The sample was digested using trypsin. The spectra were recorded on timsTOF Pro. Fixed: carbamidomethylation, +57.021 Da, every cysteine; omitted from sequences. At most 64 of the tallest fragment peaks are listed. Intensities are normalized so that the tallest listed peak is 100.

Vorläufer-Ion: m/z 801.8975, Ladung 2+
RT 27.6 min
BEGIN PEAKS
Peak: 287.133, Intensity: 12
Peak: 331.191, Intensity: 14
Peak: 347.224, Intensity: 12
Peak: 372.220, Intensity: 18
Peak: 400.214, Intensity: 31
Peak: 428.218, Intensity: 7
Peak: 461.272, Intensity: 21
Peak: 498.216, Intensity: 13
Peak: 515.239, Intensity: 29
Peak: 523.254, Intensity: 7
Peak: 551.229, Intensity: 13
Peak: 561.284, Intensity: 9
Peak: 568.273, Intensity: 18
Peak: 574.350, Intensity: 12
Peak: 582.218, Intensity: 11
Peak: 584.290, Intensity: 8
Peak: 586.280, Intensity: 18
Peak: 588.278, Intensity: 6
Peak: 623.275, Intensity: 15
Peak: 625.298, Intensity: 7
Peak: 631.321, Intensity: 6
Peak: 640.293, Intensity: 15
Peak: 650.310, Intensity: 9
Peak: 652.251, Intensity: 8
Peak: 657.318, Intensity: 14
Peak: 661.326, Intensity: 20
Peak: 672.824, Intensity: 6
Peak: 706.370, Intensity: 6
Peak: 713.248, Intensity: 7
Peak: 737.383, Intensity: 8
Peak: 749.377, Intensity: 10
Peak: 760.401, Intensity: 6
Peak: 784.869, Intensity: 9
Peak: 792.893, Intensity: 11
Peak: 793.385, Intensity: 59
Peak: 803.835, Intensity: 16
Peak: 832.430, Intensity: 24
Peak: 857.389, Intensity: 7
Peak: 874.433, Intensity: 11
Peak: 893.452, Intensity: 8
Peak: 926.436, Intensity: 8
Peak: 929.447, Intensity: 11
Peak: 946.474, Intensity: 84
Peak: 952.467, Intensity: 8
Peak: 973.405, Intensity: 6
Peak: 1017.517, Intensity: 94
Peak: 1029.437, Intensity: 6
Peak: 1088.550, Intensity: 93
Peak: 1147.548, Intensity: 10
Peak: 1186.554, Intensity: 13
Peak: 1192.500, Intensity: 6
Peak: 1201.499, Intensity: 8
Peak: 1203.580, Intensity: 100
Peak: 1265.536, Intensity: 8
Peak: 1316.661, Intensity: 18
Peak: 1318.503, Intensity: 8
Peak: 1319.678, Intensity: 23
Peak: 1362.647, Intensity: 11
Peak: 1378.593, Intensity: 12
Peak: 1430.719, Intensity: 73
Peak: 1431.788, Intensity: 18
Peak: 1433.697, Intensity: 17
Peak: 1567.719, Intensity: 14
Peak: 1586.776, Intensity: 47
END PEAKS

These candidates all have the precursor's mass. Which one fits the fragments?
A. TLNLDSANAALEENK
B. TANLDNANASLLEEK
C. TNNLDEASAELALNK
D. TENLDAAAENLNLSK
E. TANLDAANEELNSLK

Best fit: E
Counting the matched b and y ions gives 0 for A, 7 for B, 0 for C, 4 for D and 16 for E.

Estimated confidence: very high
Assigned peaks:
b3 287.133
y3 347.224
a4 372.220
b4 400.214
y4 461.272
b5-17 498.216
b5 515.239
b6-18 568.273
y5 574.350
b6 586.280
b7-17 640.293
y12-17(2+) 650.310
b7 657.318
precursor-18(2+) 792.893
precursor-17(2+) 793.385
y7 832.430
y8-17 929.447
y8 946.474
y9 1017.517
b10 1029.437
y10 1088.550
y11-17 1186.554
y11 1203.580
y12 1316.661
y13 1430.719
Likely interfering peptide: GALGGTCLNVGCIPSK [z=2] - y6 661.326, y7 760.401, y8 874.433, y10 1147.548, y13 1362.647